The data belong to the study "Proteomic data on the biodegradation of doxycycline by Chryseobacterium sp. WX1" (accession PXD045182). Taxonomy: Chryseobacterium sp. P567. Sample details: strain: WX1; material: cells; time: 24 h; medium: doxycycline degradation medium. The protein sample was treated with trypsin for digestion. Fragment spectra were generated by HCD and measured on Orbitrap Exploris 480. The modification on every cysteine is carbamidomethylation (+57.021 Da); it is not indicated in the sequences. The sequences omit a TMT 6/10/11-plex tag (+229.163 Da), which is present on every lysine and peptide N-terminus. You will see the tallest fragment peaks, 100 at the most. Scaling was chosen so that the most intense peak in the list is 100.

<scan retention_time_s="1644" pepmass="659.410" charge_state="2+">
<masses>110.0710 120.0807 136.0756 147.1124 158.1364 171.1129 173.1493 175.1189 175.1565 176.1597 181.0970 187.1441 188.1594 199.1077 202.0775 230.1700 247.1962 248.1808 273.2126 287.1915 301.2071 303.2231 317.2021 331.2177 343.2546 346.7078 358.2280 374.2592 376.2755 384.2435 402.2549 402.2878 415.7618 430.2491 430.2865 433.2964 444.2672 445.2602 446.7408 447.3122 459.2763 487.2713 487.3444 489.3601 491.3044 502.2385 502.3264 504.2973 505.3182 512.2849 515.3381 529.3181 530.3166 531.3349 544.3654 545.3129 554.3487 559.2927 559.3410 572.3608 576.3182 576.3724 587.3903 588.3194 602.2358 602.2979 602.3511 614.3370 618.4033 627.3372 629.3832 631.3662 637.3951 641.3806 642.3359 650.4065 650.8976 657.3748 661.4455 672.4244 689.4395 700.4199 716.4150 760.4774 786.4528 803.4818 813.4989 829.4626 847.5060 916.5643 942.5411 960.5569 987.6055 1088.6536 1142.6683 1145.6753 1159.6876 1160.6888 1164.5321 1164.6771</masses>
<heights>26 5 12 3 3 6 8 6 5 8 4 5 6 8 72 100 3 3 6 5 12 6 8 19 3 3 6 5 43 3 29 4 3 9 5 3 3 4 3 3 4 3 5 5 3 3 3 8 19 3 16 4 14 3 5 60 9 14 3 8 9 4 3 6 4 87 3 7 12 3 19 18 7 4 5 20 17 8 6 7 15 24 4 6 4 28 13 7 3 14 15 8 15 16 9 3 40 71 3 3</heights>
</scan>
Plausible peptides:
#1 TAINAIEK, confident, 99%
Bonds covered: 7 of 7
Protein: Ribosome-recycling factor (frr, A0A1Z3VZX0)
Protein positions: 75-82
Observed mass: 1316.805 Da
Residues whose order the peaks leave open: none
Peak labels: 376.2755: y1, 505.3182: y2, 618.4033: y3, 689.4395: y4, 803.4818: y5, 916.5643: y6, 987.6055: y7, 331.2177: b1, 402.2549: b2, 515.3381: b3, 629.3832: b4, 700.4199: b5, 813.4989: b6, 942.5411: b7, 786.4528: y5-NH3, 384.2435: b2-H2O, 303.2231: a1, 374.2592: a2, 487.3444: a3, 672.4244: a5, 650.4065: precursor-H2O(2+), 650.8976: precursor-NH3(2+), 230.1700: intact tag